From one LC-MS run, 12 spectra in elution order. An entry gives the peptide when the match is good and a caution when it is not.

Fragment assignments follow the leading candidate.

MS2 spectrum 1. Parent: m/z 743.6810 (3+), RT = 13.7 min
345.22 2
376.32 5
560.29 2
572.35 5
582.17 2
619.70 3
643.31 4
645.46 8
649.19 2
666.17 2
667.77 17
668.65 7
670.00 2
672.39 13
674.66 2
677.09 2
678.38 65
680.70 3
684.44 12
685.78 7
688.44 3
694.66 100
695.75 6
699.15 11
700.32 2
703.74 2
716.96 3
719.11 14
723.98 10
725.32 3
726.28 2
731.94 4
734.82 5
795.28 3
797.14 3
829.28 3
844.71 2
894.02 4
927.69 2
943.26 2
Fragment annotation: none
Proposed peptides: unidentified
Precursor neutral mass: 2228.021 Da

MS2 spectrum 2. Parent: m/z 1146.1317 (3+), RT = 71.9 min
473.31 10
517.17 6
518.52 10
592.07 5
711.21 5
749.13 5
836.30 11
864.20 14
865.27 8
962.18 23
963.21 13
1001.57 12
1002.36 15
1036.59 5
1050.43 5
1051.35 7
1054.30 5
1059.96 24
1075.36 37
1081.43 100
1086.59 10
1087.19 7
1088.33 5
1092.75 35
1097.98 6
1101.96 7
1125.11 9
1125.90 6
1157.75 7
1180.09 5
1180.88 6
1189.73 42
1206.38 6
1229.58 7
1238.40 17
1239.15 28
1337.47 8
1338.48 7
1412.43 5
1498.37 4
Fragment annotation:
m/z 473.31: y2
m/z 517.17: b3
m/z 518.52: y7 2+
m/z 592.07: y8 2+
m/z 749.13: b5-H3PO4
m/z 836.30: y12 2+
m/z 864.20: y19 3+ or b6-H3PO4
m/z 962.18: b6
m/z 963.21: b6 isotope
m/z 1001.57: y15-H3PO4 2+
m/z 1050.43: y15 2+
m/z 1054.30: b15-H2O 2+
m/z 1189.73: y17 2+
m/z 1238.40: y18 2+
m/z 1337.47: b9
m/z 1338.48: b9 isotope
Proposed peptides:
* [TMT6plex]-DGDS[Phospho]YDPYDFS[Phospho]DTEEEM[Oxidation]PQVHTPK[TMT6plex] - tentative
* [TMT6plex]-DGDS[Phospho]YDPYDFSDTEEEM[Oxidation]PQVHT[Phospho]PK[TMT6plex] - speculative
* [TMT6plex]-DGDS[Phospho]YDPYDFSDT[Phospho]EEEM[Oxidation]PQVHTPK[TMT6plex] - speculative
Too few site-determining ions to place the modification firmly.
Precursor neutral mass: 3435.373 Da

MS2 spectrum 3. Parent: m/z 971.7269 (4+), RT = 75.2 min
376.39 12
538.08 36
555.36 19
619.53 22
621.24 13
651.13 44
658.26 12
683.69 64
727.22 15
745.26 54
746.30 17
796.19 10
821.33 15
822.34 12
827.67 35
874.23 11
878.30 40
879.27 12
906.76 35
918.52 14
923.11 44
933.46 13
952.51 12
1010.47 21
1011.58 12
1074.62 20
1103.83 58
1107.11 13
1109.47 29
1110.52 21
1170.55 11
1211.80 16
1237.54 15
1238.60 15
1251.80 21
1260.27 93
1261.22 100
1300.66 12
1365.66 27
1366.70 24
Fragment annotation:
m/z 376.39: y1
m/z 538.08: y9 2+
m/z 555.36: b9 2+
m/z 619.53: y4 or b10 2+
m/z 651.13: y11 2+
m/z 658.26: b4
m/z 727.22: b5-H2O
m/z 745.26: b5
m/z 746.30: b5 isotope
m/z 821.33: y6
m/z 878.30: y7
m/z 879.27: y7 isotope
m/z 1010.47: b8
m/z 1011.58: b8 isotope
m/z 1074.62: y9
m/z 1103.83: y20 2+
m/z 1109.47: b9
m/z 1110.52: b9 isotope
m/z 1211.80: y22 2+
m/z 1237.54: b10
m/z 1260.27: y23 2+
m/z 1300.66: y11
m/z 1365.66: b11
m/z 1366.70: b11 isotope
Proposed peptides:
* [TMT6plex]-VEEASPPAVQQPTDPAS[Phospho]PTVATTPEPVGSDAGDK[TMT6plex] - tentative
* [TMT6plex]-VEEASPPAVQQPTDPASPTVATT[Phospho]PEPVGSDAGDK[TMT6plex] - speculative
* [TMT6plex]-VEEASPPAVQQPTDPASPT[Phospho]VATTPEPVGSDAGDK[TMT6plex] - speculative
* [TMT6plex]-VEEASPPAVQQPT[Phospho]DPASPTVATTPEPVGSDAGDK[TMT6plex] - speculative
Too few site-determining ions to place the modification firmly.
Precursor neutral mass: 3882.878 Da

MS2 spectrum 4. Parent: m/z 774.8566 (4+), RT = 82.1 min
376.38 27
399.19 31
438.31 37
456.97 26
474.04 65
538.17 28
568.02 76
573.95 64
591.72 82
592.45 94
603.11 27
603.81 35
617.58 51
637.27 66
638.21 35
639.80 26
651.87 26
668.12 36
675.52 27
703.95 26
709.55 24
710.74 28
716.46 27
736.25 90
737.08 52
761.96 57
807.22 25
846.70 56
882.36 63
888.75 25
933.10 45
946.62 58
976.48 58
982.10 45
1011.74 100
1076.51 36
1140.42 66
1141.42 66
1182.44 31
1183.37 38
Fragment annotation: none
Proposed peptides: no confident match
Precursor neutral mass: 3095.397 Da

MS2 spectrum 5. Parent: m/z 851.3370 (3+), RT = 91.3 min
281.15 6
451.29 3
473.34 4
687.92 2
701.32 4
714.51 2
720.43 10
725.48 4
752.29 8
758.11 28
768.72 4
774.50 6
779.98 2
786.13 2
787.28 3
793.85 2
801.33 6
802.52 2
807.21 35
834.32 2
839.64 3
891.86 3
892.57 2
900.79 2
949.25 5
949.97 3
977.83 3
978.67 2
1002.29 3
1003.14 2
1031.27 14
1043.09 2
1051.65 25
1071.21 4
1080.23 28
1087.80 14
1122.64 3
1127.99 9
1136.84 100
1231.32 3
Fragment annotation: none
Proposed peptides: none found
Precursor neutral mass: 2550.989 Da

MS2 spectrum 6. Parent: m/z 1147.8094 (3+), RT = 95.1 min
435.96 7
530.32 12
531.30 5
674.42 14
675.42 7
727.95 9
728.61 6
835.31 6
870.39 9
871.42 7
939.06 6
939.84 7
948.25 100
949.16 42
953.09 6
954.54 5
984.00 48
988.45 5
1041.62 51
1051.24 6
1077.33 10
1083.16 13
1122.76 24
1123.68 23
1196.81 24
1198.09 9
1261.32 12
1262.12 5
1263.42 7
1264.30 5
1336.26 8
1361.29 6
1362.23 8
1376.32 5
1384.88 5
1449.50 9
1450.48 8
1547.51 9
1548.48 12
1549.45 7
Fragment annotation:
m/z 435.96: y7 2+
m/z 530.32: y3
m/z 531.30: y3 isotope
m/z 674.42: y5
m/z 675.42: y5 isotope
m/z 727.95: y13 2+
m/z 870.39: y7
m/z 939.06: y17-H2O 2+
m/z 948.25: y17 2+
m/z 953.09: b8-H3PO4
m/z 984.00: y18 2+
m/z 1051.24: b8
m/z 1122.76: y20 2+
m/z 1198.09: b9
m/z 1263.42: b10-H3PO4
m/z 1264.30: b10-H3PO4 isotope
m/z 1361.29: b10
m/z 1384.88: b24 2+
m/z 1449.50: b12-H3PO4
m/z 1450.48: b12-H3PO4 isotope
m/z 1547.51: b12
Proposed peptides:
* [Acetyl]-AS[Phospho]ES[Phospho]DTEEFYDAPEDVHLGGGYPVGSPGK[TMT6plex] - tentative
* [Acetyl]-ASES[Phospho]DT[Phospho]EEFYDAPEDVHLGGGYPVGSPGK[TMT6plex] - speculative
* [Acetyl]-AS[Phospho]ESDT[Phospho]EEFYDAPEDVHLGGGYPVGSPGK[TMT6plex] - speculative
Too few site-determining ions to place the modification firmly.
Precursor neutral mass: 3440.406 Da

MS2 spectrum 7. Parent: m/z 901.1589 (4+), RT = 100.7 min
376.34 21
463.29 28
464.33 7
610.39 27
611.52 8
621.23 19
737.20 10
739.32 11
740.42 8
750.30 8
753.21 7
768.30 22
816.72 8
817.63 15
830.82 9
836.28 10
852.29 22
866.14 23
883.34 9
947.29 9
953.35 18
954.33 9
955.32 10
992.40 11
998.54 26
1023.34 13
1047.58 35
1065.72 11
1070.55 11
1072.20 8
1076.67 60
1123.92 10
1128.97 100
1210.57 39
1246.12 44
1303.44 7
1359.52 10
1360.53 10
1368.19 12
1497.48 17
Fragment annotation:
m/z 376.34: y1
m/z 463.29: y2
m/z 464.33: y2 isotope
m/z 610.39: y3
m/z 611.52: y3 isotope
m/z 739.32: y4
m/z 1072.20: b16 2+
m/z 1128.97: b17 2+
m/z 1359.52: b9
m/z 1360.53: b9 isotope
m/z 1368.19: y21 2+
Proposed peptides:
* [TMT6plex]-DEETYETFDPPLHS[Phospho]TAIYADEEEFSK[TMT6plex] - speculative
* [TMT6plex]-DEET[Phospho]YETFDPPLHSTAIYADEEEFSK[TMT6plex] - speculative
* [TMT6plex]-DEETYETFDPPLHST[Phospho]AIYADEEEFSK[TMT6plex] - speculative
* [TMT6plex]-DEETYET[Phospho]FDPPLHSTAIYADEEEFSK[TMT6plex] - speculative
Too few site-determining ions to place the modification firmly.
Precursor neutral mass: 3600.606 Da

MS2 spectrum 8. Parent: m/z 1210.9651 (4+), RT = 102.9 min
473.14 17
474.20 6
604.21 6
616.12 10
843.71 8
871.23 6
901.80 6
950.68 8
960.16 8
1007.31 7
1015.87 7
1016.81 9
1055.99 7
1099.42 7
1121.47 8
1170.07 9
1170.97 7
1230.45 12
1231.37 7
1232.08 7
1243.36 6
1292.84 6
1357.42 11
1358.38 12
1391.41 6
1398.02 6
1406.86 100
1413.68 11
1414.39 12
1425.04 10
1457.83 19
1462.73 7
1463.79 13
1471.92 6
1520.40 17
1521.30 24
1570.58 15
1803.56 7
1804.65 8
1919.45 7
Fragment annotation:
m/z 473.14: y4
m/z 474.20: y4 isotope
m/z 604.21: y5
m/z 871.23: b5
m/z 901.80: b14 2+
m/z 1099.42: b7
m/z 1230.45: b8
m/z 1231.37: b8 isotope
m/z 1243.36: y19 2+
m/z 1292.84: y20 2+
m/z 1357.42: y21 2+ or b23 2+
m/z 1406.86: b24-NH3 2+
m/z 1413.68: y23-H3PO4 2+
m/z 1462.73: y23 2+
m/z 1463.79: b25-H2O 2+
m/z 1520.40: y24 2+ or y25-H3PO4 2+
m/z 1570.58: b12-H2O
Proposed peptides:
* [TMT6plex]-FSEM[Oxidation]MNNMGGDEDVDLPEVDGADDDS[Phospho]QDS[Phospho]DDEK[TMT6plex]MPDLE - tentative
* [TMT6plex]-FSEMM[Oxidation]NNMGGDEDVDLPEVDGADDDS[Phospho]QDS[Phospho]DDEK[TMT6plex]MPDLE - tentative
Too few site-determining ions to place the modification firmly.
Precursor neutral mass: 4839.831 Da

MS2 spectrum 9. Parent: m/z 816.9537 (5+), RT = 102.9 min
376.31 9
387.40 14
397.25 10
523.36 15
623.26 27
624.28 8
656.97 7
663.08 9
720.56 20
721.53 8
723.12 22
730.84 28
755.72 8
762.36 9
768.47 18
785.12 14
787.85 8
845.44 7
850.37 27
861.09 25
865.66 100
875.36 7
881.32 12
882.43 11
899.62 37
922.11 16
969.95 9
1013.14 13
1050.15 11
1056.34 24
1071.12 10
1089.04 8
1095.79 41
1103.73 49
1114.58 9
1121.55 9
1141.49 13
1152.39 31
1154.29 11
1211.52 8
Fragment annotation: none
Proposed peptides: none found
Precursor neutral mass: 4079.732 Da

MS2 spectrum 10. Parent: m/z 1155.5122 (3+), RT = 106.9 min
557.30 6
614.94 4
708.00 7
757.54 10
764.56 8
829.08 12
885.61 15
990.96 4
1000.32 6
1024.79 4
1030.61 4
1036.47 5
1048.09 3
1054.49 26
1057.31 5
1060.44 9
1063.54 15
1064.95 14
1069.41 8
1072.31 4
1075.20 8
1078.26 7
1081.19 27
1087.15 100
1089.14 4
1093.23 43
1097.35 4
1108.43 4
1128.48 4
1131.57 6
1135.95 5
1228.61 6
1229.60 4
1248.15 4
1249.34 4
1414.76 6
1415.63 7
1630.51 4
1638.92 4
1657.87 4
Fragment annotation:
m/z 557.30: b3
m/z 757.54: b5
m/z 829.08: b13 2+
m/z 885.61: b14 2+
m/z 990.96: b16-H2O 2+
m/z 1048.09: y9
m/z 1064.95: b17 2+
m/z 1228.61: b9
m/z 1229.60: b9 isotope
Proposed peptides:
* [TMT6plex]-TIITVDQDLGELELNDESSDS[Phospho]DEEM[Oxidation]TAVA - speculative
* [TMT6plex]-TIITVDQDLGELELNDESS[Phospho]DSDEEM[Oxidation]TAVA - speculative
* [TMT6plex]-TIITVDQDLGELELNDESSDSDEEM[Oxidation]T[Phospho]AVA - speculative
* [TMT6plex]-TIITVDQDLGELELNDES[Phospho]SDSDEEM[Oxidation]TAVA - speculative
Too few site-determining ions to place the modification firmly.
Precursor neutral mass: 3463.515 Da

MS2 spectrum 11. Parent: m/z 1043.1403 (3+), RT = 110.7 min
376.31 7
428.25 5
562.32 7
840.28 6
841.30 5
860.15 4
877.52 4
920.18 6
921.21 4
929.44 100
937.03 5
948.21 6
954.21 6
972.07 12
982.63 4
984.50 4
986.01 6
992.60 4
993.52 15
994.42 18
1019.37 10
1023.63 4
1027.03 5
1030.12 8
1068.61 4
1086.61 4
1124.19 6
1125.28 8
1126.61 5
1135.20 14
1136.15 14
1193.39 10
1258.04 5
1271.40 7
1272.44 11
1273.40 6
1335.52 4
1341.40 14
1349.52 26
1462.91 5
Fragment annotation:
m/z 376.31: y1
m/z 562.32: y2
m/z 877.52: y5
m/z 929.44: y13 2+
m/z 984.50: y14-H2O 2+
m/z 993.52: y14 2+
m/z 994.42: y15-H3PO4 2+
m/z 1125.28: b10-NH3 or y7
m/z 1135.20: y17 2+
m/z 1271.40: b11
Proposed peptides:
* [Acetyl]-MEEPQSDPSVEPPLS[Phospho]QETFSDLWK[TMT6plex] - tentative
* [Acetyl]-MEEPQSDPSVEPPLSQET[Phospho]FSDLWK[TMT6plex] - speculative
* [Acetyl]-MEEPQSDPSVEPPLSQETFS[Phospho]DLWK[TMT6plex] - speculative
Too few site-determining ions to place the modification firmly.
Precursor neutral mass: 3126.399 Da

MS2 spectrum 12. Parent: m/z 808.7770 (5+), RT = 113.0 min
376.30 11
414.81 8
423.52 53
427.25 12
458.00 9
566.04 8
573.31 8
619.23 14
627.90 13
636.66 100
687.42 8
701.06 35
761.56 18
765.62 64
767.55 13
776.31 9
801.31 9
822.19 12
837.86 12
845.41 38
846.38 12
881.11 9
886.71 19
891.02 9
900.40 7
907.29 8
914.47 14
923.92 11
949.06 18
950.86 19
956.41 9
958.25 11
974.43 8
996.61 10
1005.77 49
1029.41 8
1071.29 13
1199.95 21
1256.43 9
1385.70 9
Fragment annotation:
m/z 376.30: y1
m/z 423.52: y5 2+
m/z 458.00: b6 2+
m/z 566.04: b8 2+
m/z 573.31: b3
m/z 619.23: y3
m/z 636.66: y9 2+
m/z 687.42: b4
m/z 701.06: y10 2+
m/z 765.62: y11 2+
m/z 776.31: b11 2+
m/z 801.31: b5
m/z 822.19: y12 2+
m/z 845.41: y5
m/z 846.38: y5 isotope
m/z 907.29: b13 2+
m/z 914.47: b6
m/z 956.41: y6-H2O
m/z 974.43: y6
m/z 1005.77: b15-H2O 2+
m/z 1029.41: b7
m/z 1071.29: b16 2+
m/z 1199.95: b18 2+
m/z 1256.43: b19 2+
Proposed peptides:
* [TMT6plex]-ETINNLDTS[Phospho]S[Phospho]SDFTILQEIEEPSLEPENEK[TMT6plex] - speculative
* [TMT6plex]-ETINNLDTS[Phospho]SS[Phospho]DFTILQEIEEPSLEPENEK[TMT6plex] - speculative
* [TMT6plex]-ETINNLDT[Phospho]S[Phospho]SSDFTILQEIEEPSLEPENEK[TMT6plex] - speculative
* [TMT6plex]-ETINNLDTSS[Phospho]S[Phospho]DFTILQEIEEPSLEPENEK[TMT6plex] - speculative
Too few site-determining ions to place the modification firmly.
Precursor neutral mass: 4038.849 Da

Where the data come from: Material from Homo sapiens was analysed. The study examines how short (3 h) amino acid withdrawal remodels the phosphoproteome of cytosolic and nuclear fractions of HEK293T cells. Fractionated samples from fed and starved cells were combined by TMT labelling, enriched for phosphopeptides and split into high-pH fractions. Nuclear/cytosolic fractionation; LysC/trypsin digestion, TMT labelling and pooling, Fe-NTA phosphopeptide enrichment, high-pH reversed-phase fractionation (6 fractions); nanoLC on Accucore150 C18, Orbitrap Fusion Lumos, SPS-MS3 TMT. Recorded for this sample: strain: HEK293T; material: cells; extract: phosphopeptide enrichment (Fe-NTA); fraction: 3. The protease used was trypsin. Instrument: Orbitrap Fusion Lumos; fragmentation: CID. Expect fragment mass errors of up to 0.5 m/z.